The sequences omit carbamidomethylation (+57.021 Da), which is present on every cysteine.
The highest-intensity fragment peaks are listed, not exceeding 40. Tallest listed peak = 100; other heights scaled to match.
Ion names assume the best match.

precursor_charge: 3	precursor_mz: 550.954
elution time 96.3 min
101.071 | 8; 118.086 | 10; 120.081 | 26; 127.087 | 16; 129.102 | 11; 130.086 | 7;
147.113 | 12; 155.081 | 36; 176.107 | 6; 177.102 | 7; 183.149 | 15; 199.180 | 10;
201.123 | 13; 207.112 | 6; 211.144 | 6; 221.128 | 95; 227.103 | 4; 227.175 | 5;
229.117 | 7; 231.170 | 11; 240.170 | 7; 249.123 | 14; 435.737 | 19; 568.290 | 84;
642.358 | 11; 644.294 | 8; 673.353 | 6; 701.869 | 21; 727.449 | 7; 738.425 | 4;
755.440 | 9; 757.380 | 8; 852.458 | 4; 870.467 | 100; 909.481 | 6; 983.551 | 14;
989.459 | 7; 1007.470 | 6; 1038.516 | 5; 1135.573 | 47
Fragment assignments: 147.113 = y1 +K | 909.481 = y8 | 1038.516 = y9 +E | 1135.573 = y10 +P | 568.290 = y10++ | 673.353 = y12++ +PI | 701.869 = y13++ +G | 249.123 = b2 +TF | 129.102 = y1-H2O | 130.086 = y1-NH3 | 221.128 = a2 | 127.087 = int. GP-CO | 155.081 = int. GP | 183.149 = int. PI-CO | 211.144 = int. PI | 227.103 = int. PE | 120.081 = imm. F
Best hit: TFGPIPEFSRATAEK
Estimated confidence: 90%
Alternative assignments: none in contention
Monoisotopic mass: 1649.8413 Da | Cleavages seen: 6 of 14 | Neutral mass: 1649.840 Da | Stretches of unproven order: T1-F2, P4-I5, F8-E14

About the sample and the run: The origin of the sample is Homo sapiens. Conditions of this sample: method: Q Exactive, LC-MS/MS. Fragmentation by HCD.